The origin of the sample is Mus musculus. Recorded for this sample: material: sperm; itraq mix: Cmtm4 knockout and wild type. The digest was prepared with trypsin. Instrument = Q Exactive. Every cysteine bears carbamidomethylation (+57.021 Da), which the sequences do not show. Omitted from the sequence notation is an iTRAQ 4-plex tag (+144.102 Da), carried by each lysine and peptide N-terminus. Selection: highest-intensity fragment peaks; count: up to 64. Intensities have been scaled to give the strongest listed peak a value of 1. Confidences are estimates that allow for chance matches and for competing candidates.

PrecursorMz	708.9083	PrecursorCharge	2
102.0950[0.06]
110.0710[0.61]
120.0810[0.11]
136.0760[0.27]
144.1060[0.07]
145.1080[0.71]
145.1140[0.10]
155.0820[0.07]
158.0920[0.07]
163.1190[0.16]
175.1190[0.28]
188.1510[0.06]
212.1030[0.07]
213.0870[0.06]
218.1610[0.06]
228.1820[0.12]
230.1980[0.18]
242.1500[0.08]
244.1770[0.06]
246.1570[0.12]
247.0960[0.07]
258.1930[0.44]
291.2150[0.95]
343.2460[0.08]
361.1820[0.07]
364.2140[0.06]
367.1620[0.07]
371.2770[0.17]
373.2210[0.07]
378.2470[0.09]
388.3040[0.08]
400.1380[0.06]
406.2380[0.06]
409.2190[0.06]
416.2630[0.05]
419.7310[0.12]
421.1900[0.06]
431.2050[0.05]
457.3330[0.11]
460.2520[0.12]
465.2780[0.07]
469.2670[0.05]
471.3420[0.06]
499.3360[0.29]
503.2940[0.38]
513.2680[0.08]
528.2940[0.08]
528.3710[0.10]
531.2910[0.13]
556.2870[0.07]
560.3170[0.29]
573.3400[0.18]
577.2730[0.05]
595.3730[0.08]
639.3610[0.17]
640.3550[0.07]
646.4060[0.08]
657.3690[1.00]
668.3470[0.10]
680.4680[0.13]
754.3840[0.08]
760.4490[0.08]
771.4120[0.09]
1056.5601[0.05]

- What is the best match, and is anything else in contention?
  IIQFNPGPDK (prob. 0.99)

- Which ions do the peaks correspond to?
  immonium F = 120.0810, tag ion = 145.1080, internal PG = 155.0820, internal NP = 212.1030, internal PD = 213.0870, a1 = 230.1980, internal IQ = 242.1500, b1 = 258.1930, y1 = 291.2150, internal PGPD = 367.1620, b2 = 371.2770, y2 = 406.2380, a3 = 471.3420, b3 = 499.3360, y3 = 503.2940, y4 = 560.3170, y5-H2O = 639.3610, b4 = 646.4060, y5 = 657.3690, y6-NH3 = 754.3840, b5 = 760.4490, y6 = 771.4120

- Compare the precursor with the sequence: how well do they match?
  The deviation from the calculated m/z of 708.9081 is +0.3 ppm.

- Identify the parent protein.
  Glucosamine-6-phosphate deaminase 1 (Gnpda1, O88958), residues 24 to 33.